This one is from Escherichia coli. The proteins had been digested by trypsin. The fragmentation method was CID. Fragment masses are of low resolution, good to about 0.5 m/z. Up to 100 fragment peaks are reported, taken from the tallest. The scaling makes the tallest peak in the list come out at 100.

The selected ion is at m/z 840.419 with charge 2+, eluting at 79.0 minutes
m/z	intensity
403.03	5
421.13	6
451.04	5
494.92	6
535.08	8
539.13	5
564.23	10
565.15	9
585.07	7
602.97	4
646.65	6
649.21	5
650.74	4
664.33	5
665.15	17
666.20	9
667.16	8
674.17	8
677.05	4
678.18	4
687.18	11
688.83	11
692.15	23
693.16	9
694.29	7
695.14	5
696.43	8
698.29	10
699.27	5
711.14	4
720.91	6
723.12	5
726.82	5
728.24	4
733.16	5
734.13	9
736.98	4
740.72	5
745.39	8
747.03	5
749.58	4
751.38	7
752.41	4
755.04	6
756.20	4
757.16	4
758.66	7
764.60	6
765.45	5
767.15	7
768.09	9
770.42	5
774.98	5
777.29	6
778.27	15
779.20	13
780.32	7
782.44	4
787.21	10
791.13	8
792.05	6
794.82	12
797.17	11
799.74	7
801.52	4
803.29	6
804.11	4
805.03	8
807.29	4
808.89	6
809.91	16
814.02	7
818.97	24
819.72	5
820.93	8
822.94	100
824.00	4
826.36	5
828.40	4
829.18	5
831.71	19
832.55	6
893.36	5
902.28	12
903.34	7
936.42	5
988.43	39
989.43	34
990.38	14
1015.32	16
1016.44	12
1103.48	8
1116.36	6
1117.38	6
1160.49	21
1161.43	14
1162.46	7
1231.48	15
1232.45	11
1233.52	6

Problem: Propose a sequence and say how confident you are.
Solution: VDAYAGDPILTLM[+15.9949]ER
Confidence: 99%
Runners-up: none in contention

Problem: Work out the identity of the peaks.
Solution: 421.13 is a4, 451.04 is y3, 564.23 is y4, 665.15 is y5, 666.20 is y5 13C, 674.17 is b7-18, 692.15 is b7, 693.16 is b7 13C, 778.27 is y6, 902.28 is b9, 903.34 is b9 13C, 988.43 is y8, 1015.32 is b10, 1016.44 is b10 13C, 1103.48 is y9, 1116.36 is b11, 1160.49 is y10, 1161.43 is y10 13C, 1231.48 is y11, 1232.45 is y11 13C

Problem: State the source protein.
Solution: Aromatic-amino-acid aminotransferase (tyrB, P04693), residues 5 to 19.

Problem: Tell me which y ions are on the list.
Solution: y3, y4, y5, y6, y8, y9, y10 and y11.